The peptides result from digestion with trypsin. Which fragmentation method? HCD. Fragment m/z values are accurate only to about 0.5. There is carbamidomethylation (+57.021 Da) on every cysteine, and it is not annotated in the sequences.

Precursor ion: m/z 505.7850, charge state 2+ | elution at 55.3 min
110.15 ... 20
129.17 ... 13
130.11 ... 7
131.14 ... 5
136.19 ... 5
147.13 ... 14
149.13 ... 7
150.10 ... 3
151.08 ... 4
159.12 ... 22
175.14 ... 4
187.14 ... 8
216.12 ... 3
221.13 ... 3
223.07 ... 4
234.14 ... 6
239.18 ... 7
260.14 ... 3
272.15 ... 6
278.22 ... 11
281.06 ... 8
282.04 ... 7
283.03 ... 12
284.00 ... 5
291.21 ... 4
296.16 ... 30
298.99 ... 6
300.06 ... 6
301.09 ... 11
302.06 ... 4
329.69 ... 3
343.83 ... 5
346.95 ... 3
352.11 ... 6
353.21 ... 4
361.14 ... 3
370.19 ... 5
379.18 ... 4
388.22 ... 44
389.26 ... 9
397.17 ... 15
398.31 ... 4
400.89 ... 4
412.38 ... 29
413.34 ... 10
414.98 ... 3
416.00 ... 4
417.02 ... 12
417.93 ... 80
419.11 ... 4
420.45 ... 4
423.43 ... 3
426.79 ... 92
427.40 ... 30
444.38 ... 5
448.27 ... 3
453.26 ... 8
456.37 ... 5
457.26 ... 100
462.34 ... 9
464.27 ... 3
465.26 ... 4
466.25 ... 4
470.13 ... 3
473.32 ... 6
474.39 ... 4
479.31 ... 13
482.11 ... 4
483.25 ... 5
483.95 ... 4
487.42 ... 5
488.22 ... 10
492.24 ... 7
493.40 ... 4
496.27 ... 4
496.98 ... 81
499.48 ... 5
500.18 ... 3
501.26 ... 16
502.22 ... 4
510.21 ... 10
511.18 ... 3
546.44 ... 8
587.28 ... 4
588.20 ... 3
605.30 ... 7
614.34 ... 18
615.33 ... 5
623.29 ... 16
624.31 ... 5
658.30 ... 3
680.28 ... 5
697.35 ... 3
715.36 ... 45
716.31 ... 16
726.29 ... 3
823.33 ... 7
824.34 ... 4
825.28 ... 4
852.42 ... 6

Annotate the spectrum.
{"147.13": "y1", "234.14": "y2", "291.21": "y3", "388.22": "y4", "501.26": "y5", "614.34": "y6", "715.36": "y7", "852.42": "y8", "426.79": "y8^2", "462.34": "y9^2", "159.12": "b2", "296.16": "b3", "397.17": "b4", "510.21": "b5", "623.29": "b6", "129.17": "y1-H2O", "216.12": "y2-H2O", "370.19": "y4-H2O", "483.25": "y5-H2O", "697.35": "y7-H2O", "278.22": "b3-H2O", "379.18": "b4-H2O", "492.24": "b5-H2O", "605.30": "b6-H2O", "496.98": "parent-H2O^2", "110.15": "immonium H", "389.26": "y4 iso1", "398.31": "b4 iso1", "502.22": "y5 iso1", "511.18": "b5 iso1", "615.33": "y6 iso1", "624.31": "b6 iso1", "716.31": "y7 iso1"}

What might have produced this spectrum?
SAHTILPGSK (99%)

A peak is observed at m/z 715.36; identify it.
That peak, m/z 715.36, is y7: the last 7 residues (TILPGSK), charge 1+.

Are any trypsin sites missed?
None were missed.

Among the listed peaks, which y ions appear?
y1, y2, y3, y4, y5, y6, y7, y8 and y9.